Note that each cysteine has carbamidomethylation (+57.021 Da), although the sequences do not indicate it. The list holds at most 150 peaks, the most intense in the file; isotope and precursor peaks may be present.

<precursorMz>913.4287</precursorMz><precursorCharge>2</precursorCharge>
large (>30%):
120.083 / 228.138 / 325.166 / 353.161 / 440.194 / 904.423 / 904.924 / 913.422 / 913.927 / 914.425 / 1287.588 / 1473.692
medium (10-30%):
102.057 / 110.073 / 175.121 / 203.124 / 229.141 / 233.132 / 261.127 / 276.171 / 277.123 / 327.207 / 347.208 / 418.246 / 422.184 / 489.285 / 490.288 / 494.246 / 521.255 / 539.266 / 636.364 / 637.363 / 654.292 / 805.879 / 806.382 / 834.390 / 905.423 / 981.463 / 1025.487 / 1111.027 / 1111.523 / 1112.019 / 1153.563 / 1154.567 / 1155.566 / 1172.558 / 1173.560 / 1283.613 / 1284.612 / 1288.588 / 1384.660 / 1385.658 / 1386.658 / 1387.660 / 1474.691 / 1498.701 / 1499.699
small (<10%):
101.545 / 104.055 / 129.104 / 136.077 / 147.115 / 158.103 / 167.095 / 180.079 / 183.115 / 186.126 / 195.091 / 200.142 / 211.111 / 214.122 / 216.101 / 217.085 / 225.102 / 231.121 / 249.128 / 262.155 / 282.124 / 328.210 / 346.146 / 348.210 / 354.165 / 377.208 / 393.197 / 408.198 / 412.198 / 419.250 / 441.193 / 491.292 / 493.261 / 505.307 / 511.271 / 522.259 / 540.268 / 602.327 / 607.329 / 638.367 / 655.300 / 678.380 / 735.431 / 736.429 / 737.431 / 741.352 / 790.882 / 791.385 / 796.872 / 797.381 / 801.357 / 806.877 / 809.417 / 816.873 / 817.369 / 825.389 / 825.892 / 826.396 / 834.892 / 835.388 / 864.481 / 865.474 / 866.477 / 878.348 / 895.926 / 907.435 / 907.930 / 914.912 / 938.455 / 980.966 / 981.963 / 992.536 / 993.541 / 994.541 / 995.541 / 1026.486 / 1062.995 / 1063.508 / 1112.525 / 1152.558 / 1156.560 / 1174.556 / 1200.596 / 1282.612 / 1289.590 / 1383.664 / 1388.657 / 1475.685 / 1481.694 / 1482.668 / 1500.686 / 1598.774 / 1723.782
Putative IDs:
* SAGHSVDFSEMALTMSR (very strong)
Theoretical neutral mass: 1824.8135 Da
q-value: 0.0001
Peak annotations: 175.121: y1, 262.155: y2, 393.197: y3, 494.246: y4, 607.329: y5, 809.417: y7, 938.455: y8, 1025.487: y9, 1172.558: y10, 1287.588: y11, 1386.658: y12, 1473.692: y13, 805.879: y14++, 834.390: y15++, 216.101: b3, 353.161: b4, 440.194: b5, 539.266: b6, 654.292: b7, 801.357: b8, 796.872: y14-H2O++, 825.389: y15-H2O++, 422.184: b5-H2O, 521.255: b6-H2O, 325.166: a4, 412.198: a5, 511.271: a6, 904.423: precursor-H2O++, 913.422: precursor++, 282.124: internal GHS, 102.057: immonium E, 104.055: immonium M, 110.073: immonium H, 120.083: immonium F, 354.165: b4 isotope, 522.259: b6-H2O isotope, 540.268: b6 isotope, 655.300: b7 isotope, 797.381: y14-H2O++ isotope, 806.382: y14++ isotope, 806.877: y14++ 2nd isotope, 825.892: y15-H2O++ isotope, 826.396: y15-H2O++ 2nd isotope, 834.892: y15++ isotope, 835.388: y15++ 2nd isotope, 904.924: precursor-H2O++ isotope, 905.423: precursor-H2O++ 2nd isotope, 913.927: precursor++ isotope, 914.425: precursor++ 2nd isotope, 1026.486: y9 isotope, 1173.560: y10 isotope, 1174.556: y10 2nd isotope, 1288.588: y11 isotope, 1289.590: y11 2nd isotope, 1387.660: y12 isotope, 1388.657: y12 2nd isotope, 1474.691: y13 isotope, 1475.685: y13 2nd isotope
Probably mixed in: INVNTECQEVFAAATR/2 at m/z 911.96, with 228.138: b2, 276.171: y2, 327.207: b3, 347.208: y3, 418.246: y4, 489.285: y5, 1152.558: y10

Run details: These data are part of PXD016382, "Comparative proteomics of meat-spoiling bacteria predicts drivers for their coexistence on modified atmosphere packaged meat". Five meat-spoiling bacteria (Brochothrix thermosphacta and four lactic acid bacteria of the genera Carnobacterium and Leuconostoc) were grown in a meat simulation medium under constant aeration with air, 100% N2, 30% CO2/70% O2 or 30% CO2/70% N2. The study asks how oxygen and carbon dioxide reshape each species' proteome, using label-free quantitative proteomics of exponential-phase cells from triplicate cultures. The sample: material: bacterial cells; medium: meat simulation medium; time: exponential growth phase. Protease for the digest: trypsin. Acquisition details: instrument Q Exactive HF-X, fragmentation HCD.